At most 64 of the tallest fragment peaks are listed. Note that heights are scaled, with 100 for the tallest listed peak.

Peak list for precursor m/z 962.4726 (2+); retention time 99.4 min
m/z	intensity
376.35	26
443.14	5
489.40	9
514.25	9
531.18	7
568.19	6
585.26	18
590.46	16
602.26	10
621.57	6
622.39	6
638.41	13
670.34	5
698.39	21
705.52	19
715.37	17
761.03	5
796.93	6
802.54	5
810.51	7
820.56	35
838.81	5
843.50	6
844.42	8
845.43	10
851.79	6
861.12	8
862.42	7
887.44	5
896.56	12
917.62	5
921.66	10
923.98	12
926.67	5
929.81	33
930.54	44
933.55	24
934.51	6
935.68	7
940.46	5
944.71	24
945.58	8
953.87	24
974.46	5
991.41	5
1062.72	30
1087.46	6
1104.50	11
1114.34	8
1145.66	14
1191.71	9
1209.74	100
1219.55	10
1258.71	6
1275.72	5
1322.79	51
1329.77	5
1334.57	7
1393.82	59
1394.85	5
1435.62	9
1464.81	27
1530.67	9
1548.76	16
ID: C[+57.0215]GNQAAIM[+15.9949]ELDDTLK[+229.1629]
Conf.: secure, 99%
Modifications: carbamidomethylation on C1, oxidation on M8 and a TMT 6/10/11-plex tag on K15; Formula: C76[13C]4H135N20[15N]O29S2; Precursor error: +1.3 ppm; Backbone bonds with an ion: 12 of 14; Precursor neutral mass: 1922.931 Da
Annotation:
1209.74 → y8
1393.82 → y10
1322.79 → y9
820.56 → y5
1062.72 → y7
1464.81 → y11
376.35 → y1
953.87 → p-18^2
933.55 → y6
698.39 → b7-17
705.52 → y4
585.26 → b6-17
715.37 → b7
590.46 → y3
1548.76 → b14
1104.50 → b10
1219.55 → b11
602.26 → b6
845.43 → b8-17
1191.71 → y8-18
514.25 → b5-17
1530.67 → b14-18
1435.62 → b13
489.40 → y2
844.42 → b8-18
1334.57 → b12
531.18 → b5
862.42 → b8
934.51 → y6 iso1
1087.46 → b10-17
796.93 → y12^2
443.14 → b4-17
991.41 → b9
802.54 → y5-18
1394.85 → y10 iso1
974.46 → b9-17

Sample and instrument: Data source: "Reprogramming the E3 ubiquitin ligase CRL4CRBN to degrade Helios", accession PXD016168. Sample origin: Homo sapiens. enzyme=trypsin. The spectra come from Orbitrap Fusion Lumos, and fragmentation was by CID. MS2 resolution: low (0.5 m/z tolerance).